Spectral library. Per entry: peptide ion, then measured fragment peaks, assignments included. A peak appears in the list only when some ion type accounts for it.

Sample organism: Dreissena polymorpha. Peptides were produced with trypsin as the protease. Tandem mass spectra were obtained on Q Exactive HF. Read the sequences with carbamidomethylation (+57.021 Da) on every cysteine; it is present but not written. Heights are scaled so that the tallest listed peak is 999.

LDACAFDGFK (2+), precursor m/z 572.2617
ion 86.097: 999 (imm. L/I)
ion 129.103: 406 (y1-18)
ion 120.081: 368 (imm. F)
ion 147.112: 313 (y1)
ion 84.081: 299 (imm. K-17)
ion 229.119: 220 (b2)
ion 201.123: 208 (a2)
ion 130.087: 186 (y1-17)
ion 351.201: 129 (y3)
ion 684.337: 120 (y6)
ion 187.071: 99 (int. DA)
ion 133.043: 94 (imm. C(cam))
ion 915.407: 92 (y8)
ion 232.075: 50 (int. AC)
ion 466.230: 45 (y4)
ion 159.076: 43 (int. DA-28)
ion 1030.423: 35 (y9)
ion 844.359: 34 (y7)
Match probability: 0.99

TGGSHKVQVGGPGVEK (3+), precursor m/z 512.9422
ion 129.102: 999 (y1-18)
ion 643.342: 519 (y7)
ion 147.113: 283 (y1)
ion 130.087: 253 (y1-17)
ion 159.076: 243 (b2)
ion 110.072: 240 (imm. H)
ion 529.297: 217 (y5)
ion 131.082: 178 (a2)
ion 742.411: 178 (y8)
ion 276.157: 100 (y2)
ion 718.394: 94 (y15(2+))
ion 969.530: 92 (y10)
ion 870.471: 83 (y9)
ion 617.844: 80 (y12(2+))
ion 568.292: 72 (b6)
ion 689.886: 71 (y14(2+))
ion 258.145: 70 (y2-18)
ion 586.318: 69 (y6)
ion 225.099: 68 (int. SH)
ion 265.154: 67 (y5(2+))
ion 269.124: 65 (int. GGPG)
ion 581.805: 61 (b13(2+))
ion 216.097: 59 (b3)
Match probability: 0.99

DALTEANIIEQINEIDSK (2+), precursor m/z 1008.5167
ion 1188.611: 999 (y10)
ion 705.342: 672 (y6)
ion 1075.530: 628 (y9)
ion 349.172: 528 (y3)
ion 234.145: 497 (y2)
ion 818.427: 418 (y7)
ion 512.236: 409 (b5-18)
ion 187.072: 368 (b2)
ion 529.263: 363 (y9-18(2+))
ion 1415.738: 361 (y12)
ion 1487.784: 354 (y13 isotope)
ion 383.194: 351 (b4-18)
ion 300.155: 340 (b3)
ion 828.412: 339 (b8)
ion 462.257: 329 (y4)
ion 1486.777: 282 (y13)
ion 231.097: 275 (int. TE)
ion 946.488: 270 (y8)
ion 401.204: 267 (b4)
ion 1301.696: 256 (y11)
ion 591.300: 221 (y5)
ion 357.177: 220 (int. INE)
ion 929.454: 220 (y8-17)
ion 583.272: 213 (b6-18)
ion 215.139: 202 (int. LT)
ion 416.177: 198 (int. TEAN)
ion 1057.522: 195 (y9-18)
ion 601.283: 194 (b6)
ion 302.135: 182 (int. TEA)
ion 698.302: 181 (b7-17)
ion 197.129: 166 (int. LT-18)
ion 159.076: 162 (a2)
ion 715.327: 161 (b7)
ion 530.250: 153 (b5)
ion 485.234: 147 (int. EQIN)
ion 244.093: 144 (int. NE)
ion 573.290: 137 (y5-18)
ion 147.113: 128 (y1)
ion 228.135: 113 (int. NI)
ion 213.087: 112 (int. TE-18)
ion 697.310: 110 (b7-18)
ion 642.341: 108 (y11-18(2+))
Match probability: 0.90